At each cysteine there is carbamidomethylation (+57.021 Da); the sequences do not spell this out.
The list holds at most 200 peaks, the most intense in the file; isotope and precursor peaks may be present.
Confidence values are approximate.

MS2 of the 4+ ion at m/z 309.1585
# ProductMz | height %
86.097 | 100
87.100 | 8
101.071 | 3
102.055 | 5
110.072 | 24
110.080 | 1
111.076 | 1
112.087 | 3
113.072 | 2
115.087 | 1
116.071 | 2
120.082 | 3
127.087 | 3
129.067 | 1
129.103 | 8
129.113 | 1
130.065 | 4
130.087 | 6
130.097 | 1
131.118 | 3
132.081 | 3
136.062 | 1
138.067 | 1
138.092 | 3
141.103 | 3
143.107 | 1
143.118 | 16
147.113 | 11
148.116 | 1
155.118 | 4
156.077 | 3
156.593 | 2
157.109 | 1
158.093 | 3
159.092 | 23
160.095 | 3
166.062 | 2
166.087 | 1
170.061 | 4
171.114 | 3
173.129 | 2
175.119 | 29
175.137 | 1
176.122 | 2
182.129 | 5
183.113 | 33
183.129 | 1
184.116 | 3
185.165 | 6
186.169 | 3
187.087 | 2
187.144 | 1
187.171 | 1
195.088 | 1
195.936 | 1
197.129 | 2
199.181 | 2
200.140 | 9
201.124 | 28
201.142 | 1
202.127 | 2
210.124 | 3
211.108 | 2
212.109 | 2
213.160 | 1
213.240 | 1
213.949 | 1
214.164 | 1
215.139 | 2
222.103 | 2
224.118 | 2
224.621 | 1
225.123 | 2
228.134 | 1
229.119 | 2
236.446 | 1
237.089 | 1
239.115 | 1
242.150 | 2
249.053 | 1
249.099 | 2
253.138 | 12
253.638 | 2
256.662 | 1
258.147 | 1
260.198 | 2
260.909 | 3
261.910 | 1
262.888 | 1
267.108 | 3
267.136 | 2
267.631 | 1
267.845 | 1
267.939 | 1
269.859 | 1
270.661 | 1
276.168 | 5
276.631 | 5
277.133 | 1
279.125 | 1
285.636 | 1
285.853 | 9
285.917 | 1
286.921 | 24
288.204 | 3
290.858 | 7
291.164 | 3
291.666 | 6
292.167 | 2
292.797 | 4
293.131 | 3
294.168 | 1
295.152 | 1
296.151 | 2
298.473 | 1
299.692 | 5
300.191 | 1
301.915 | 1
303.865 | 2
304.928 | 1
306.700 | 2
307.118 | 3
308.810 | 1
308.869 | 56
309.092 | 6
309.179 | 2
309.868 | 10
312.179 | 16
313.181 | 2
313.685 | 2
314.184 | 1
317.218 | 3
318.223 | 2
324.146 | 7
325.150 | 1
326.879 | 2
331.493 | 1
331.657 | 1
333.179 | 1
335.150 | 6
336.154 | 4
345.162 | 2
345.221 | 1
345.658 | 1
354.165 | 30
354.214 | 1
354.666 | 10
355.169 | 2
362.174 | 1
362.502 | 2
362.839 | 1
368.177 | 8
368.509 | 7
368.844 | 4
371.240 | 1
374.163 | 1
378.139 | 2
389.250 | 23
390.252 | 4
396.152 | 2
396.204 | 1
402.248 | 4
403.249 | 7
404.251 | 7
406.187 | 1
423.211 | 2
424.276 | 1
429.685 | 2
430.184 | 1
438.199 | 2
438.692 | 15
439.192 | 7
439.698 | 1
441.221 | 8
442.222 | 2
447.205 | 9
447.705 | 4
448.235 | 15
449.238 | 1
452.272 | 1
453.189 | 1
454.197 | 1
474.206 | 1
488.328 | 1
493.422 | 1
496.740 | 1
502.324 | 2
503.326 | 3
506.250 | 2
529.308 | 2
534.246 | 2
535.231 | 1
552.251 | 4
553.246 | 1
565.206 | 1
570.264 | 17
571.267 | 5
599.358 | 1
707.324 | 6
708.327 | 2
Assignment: IQVWHEEHR
Match confidence: 0.99
Other possibilities: n/a
Monoisotopic mass: 1232.6051 Da | Matched intensity: 43% | Bonds covered: 7 of 8 | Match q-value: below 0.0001 | Species: Homo sapiens | Precursor neutral mass: 1232.605 Da
Peak labels:
imm L/I: 86.097
imm L/I M+1: 87.100
imm Q: 101.071
imm E: 102.055
imm H: 110.072
imm H M+1: 111.076
imm R-NH3: 112.087
imm R: 129.113
y2++: 156.593
y1-H2O+: 157.109
y1-NH3+: 158.093
imm W: 159.092
imm W M+1: 160.095
y1+: 175.119
y1+ M+1: 176.122
int(QV-CO): 200.140
int(QV-CO) M+1: 201.142
y3-H2O++: 212.109
int(QV): 228.134
y5+++: 236.446
int(HE-CO): 239.115
b2+: 242.150
int(HE-H2O): 249.099
int(HE): 267.108
y4-H2O++: 276.631
y4-H2O++ M+1: 277.133
y4++: 285.636
y2-H2O+: 294.168
y2-NH3+: 295.152
int(WH-CO): 296.151
y6+++: 298.473
y2+: 312.179
y2+ M+1: 313.181
int(WH): 324.146
int(WH) M+1: 325.150
y7+++: 331.493
y5-H2O++: 345.162
y5++: 354.165
y5++ M+1: 354.666
y5++ M+2: 355.169
int(HEE-H2O): 378.139
int(HEE): 396.152
y3-H2O+: 423.211
y6-H2O++: 438.199
y6-NH3++: 438.692
y6-NH3++ M+1: 439.192
y6-NH3++ M+2: 439.698
y3+: 441.221
y3+ M+1: 442.222
y6++: 447.205
y6++ M+1: 447.705
int(WHE): 453.189
int(WHE) M+1: 454.197
y7++: 496.740
y4-H2O+: 552.251
y4+: 570.264
y4+ M+1: 571.267
y5+: 707.324
y5+ M+1: 708.327

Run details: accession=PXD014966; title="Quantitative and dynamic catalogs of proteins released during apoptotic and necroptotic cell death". This one is from Homo sapiens. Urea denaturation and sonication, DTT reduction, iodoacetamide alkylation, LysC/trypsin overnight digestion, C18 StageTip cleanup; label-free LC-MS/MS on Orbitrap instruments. Recorded for this sample: treatment: vehicle (DMSO); time: 7 h; method: label-free. The peptides come from proteins digested with trypsin. Fragment ions were generated by HCD.